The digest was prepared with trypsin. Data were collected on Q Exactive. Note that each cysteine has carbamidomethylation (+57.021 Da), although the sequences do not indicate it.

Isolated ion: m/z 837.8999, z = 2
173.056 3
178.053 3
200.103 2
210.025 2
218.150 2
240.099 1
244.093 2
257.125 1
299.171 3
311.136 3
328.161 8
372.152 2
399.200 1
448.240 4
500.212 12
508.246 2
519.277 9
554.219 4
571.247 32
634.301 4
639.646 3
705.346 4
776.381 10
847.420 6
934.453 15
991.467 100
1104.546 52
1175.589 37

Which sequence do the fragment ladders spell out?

The precursor appears at m/z 837.8999 with charge 2+; its neutral mass is 1673.785 Da.

y series (read from the C-terminus; start 19.018, water plus a proton):
y2 218.150: +199.132 = possibly A + K (order not shown)
y4 448.240: +230.090 = possibly E + T, or M + V (order not shown)
y5 519.277: +71.037 = A
y6 634.301: +115.024 = D
y7 705.346: +71.045 = A
y8 776.381: +71.035 = A
y9 847.420: +71.039 = A
y10 934.453: +87.033 = S
y11 991.467: +57.014 = G
y12 1104.546: +113.079 = L/I
y13 1175.589: +71.043 = A
Subtracting the last y ion from MH+: 499.20 = a stretch that the mass alone does not identify

b ladder as read from the N-terminus, with a proton (1.007) as the base:
b(n) 173.056: +172.049 = possibly D + G (order not shown)
b(n) 244.093: +71.037 = A
b(n) 372.152: +128.059 = Q
b(n) 500.212: +128.060 = Q
b(n) 571.247: +71.035 = A

Reading, N- to C-terminus: {172.049}AQQALGSAAADA{230.090}{199.132} (unresolved stretches are given as masses). L stands for leucine or isoleucine, which have the same mass.

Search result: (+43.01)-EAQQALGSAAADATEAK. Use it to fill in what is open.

172.049 Da is (+43.01)-E, whose residues add up to 172.048.
230.090 Da is TE, whose residues add up to 230.090.
199.132 Da is AK, whose residues add up to 199.132.
Calculated mass 1673.786 Da; observed 1673.785 Da.

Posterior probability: 90%
Interpreted peaks: y2 218.15, y4 448.24, y5 519.28, y6 634.30, y7 705.35, y8 776.38, y9 847.42, y10 934.45, y11 991.47, y12 1104.55, y13 1175.59, b1 173.06, b2 244.09, b3 372.15, b4 500.21, b5 571.25, b5-NH3 554.22, AQ internal 200.10, QQ internal 257.13, AQQ internal 328.16, AQQA internal 399.20